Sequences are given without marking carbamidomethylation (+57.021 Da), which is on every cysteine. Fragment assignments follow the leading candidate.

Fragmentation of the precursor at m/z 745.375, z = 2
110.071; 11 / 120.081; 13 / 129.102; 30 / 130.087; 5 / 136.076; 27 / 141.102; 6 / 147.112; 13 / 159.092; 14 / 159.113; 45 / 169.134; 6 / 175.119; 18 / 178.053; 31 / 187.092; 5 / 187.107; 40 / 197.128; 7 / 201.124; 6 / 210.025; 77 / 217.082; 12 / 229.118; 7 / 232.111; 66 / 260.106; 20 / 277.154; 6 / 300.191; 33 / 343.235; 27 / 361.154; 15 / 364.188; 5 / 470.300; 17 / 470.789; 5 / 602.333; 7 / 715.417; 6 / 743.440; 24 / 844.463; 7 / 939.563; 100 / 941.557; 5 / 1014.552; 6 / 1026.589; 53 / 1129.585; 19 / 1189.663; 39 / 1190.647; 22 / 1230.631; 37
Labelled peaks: 147.11 y1 +K, 343.24 y3 +PV, 602.33 y5 +CV, 715.42 y6 +I, 844.46 y7 +E, 1014.55 y9 +GL, 1129.59 y10 +D, 1230.63 y11 +T, 260.11 b2 +CV, 361.15 b3 +T, 129.10 y1-H2O, 130.09 y1-NH3, 232.11 a2
Peptide candidates: {"CVTDGLEICVPVK": "99%"}
Modified residues: only the fixed ones
Bonds covered: 8 of 12
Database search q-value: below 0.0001
Protein's organism: Drosophila melanogaster
Stretches of unproven order: C1-V2, G5-L6, C9-V10, P11-V12

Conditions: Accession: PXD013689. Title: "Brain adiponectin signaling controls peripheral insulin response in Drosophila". The sample comes from Drosophila melanogaster. Digested with trypsin. Instrument | Q Exactive.